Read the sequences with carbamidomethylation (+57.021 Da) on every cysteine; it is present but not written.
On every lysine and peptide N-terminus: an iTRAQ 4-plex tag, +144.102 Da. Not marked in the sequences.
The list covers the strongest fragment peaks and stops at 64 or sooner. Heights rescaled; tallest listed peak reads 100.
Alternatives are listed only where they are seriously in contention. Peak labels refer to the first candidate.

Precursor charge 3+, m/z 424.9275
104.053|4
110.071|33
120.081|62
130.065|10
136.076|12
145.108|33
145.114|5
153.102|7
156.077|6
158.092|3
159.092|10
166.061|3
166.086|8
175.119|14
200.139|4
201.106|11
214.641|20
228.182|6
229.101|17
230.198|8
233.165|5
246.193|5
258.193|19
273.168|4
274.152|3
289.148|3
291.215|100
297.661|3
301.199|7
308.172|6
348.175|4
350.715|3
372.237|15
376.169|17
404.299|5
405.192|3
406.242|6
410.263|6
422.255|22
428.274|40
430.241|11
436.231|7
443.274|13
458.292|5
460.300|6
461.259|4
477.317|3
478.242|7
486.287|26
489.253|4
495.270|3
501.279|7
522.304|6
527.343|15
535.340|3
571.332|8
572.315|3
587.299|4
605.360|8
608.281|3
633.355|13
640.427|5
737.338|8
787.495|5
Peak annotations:
y(1): 291.215
y(2): 428.274
y(2)++: 214.641
y(3): 527.343
y(4): 640.427
y(5): 787.495
b(1): 258.193
b(3): 486.287
b(4): 633.355
y(2)-H2O: 410.263
a(1): 230.198
a(3): 458.292
a(4): 605.360
int(PM-CO): 201.106
int(PM): 229.101
int(PMF): 376.169
int(PMFI): 489.253
M immonium: 104.053
H immonium: 110.071
F immonium: 120.081
whole tag: 145.108
First choice: IPMFIVHK
How sure: 0.99
Other possibilities: -
Modified residues: only the fixed ones
Molecular formula: C56[13C]6H101N13[15N]2O11S
Calculated mass: 1271.7668 Da
Error: -4.8 ppm
Matched intensity: 62%
Cleavages seen: 6 of 7
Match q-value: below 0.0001
Organism: Mus musculus

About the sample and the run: The sample analysed here came from Mus musculus. Sample conditions: material: sperm; itraq mix: Cmtm4 knockout and wild type. The protease here was trypsin. Instrument of acquisition: Q Exactive.